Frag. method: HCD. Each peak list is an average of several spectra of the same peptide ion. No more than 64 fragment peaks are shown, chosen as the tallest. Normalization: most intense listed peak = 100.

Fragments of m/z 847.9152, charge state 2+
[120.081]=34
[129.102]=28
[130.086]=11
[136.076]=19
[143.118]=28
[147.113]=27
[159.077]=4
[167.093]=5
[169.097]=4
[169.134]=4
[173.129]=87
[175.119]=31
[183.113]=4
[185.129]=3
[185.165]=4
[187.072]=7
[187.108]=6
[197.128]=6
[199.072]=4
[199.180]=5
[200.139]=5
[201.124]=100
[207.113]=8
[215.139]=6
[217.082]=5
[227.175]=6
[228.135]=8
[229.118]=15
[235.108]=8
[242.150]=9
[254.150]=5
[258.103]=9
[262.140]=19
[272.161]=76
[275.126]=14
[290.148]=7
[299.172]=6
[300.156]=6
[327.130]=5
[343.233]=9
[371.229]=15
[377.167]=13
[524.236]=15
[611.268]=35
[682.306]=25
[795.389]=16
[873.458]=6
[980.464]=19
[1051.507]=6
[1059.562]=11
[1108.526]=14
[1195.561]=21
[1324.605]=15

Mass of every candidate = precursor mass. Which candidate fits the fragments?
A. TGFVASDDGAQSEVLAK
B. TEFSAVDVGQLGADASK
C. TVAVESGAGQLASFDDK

Select C (TVAVESGAGQLASFDDK). Matched fragment ions of the b and y series: 2 for A, 1 for B and 15 for C.

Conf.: confident
What each peak is: 120.08 is immonium F, 129.10 is y1-H2O, 130.09 is y1-NH3, 147.11 is y1, 159.08 is int AS, 173.13 is a2, 183.11 is b2-H2O, 185.13 is int LA, 199.07 is int ES-H2O, 201.12 is b2, 207.11 is int SF-CO, 217.08 is int ES, 229.12 is int VE, 235.11 is int SF, 242.15 is int QL, 254.15 is b3-H2O, 262.14 is y2, 272.16 is b3, 299.17 is int GQL, 300.16 is int AVE, 343.23 is a4, 371.23 is b4, 377.17 is y3, 524.24 is y4, 611.27 is y5, 682.31 is y6, 795.39 is y7, 980.46 is y9, 1051.51 is y10, 1108.53 is y11, 1195.56 is y12, 1324.61 is y13